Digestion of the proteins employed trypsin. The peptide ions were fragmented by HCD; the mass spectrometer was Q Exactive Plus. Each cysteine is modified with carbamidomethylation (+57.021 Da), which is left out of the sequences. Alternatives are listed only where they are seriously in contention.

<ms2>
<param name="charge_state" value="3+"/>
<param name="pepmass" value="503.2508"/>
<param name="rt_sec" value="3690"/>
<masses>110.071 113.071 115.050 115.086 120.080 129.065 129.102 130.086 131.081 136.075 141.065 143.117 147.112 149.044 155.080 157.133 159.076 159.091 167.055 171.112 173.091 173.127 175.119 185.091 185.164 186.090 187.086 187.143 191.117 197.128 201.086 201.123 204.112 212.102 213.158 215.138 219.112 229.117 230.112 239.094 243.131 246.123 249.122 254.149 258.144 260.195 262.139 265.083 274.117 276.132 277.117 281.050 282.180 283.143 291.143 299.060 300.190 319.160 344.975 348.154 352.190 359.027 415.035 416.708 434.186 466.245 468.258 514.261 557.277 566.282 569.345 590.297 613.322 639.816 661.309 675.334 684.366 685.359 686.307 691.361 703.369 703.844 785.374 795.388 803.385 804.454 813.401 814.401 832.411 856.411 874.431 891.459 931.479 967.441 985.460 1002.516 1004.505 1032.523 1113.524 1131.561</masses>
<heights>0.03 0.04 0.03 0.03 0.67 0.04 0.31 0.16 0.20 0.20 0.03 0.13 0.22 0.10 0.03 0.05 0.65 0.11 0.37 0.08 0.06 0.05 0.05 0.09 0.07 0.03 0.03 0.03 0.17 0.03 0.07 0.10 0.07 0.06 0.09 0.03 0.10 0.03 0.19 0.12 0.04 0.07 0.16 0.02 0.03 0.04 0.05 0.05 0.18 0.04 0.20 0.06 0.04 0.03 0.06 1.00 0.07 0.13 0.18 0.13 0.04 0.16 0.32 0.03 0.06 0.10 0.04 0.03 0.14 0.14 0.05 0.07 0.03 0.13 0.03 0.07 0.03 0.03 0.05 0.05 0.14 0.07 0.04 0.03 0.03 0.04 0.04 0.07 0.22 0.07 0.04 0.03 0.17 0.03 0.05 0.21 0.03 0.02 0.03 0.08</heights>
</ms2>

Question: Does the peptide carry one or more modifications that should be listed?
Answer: No.

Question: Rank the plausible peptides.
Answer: TGAFEAVELRDGDK
Certainty: very high

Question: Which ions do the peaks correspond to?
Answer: 147.112 y1, 262.139 y2, 319.160 y3, 434.186 y4, 703.369 y6, 352.190 y6 2+, 832.411 y7, 416.708 y7 2+, 931.479 y8, 466.245 y8 2+, 1002.516 y9, 1131.561 y10, 566.282 y10 2+, 639.816 y11 2+, 675.334 y12 2+, 703.844 y13 2+, 159.076 b2, 230.112 b3, 129.102 y1-H2O, 130.086 y1-NH3, 685.359 y6-H2O, 814.401 y7-H2O, 557.277 y10-H2O 2+, 141.065 b2-H2O, 212.102 b3-H2O, 131.081 a2, 276.132 internal-GAF, 348.154 internal-AFE, 514.261 internal-ELRD, 120.080 imm(F)

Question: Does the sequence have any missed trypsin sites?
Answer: 1, after R10.

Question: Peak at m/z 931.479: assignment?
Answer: That's y8 at m/z 931.479, in other words the last 8 residues (VELRDGDK), charge 1+.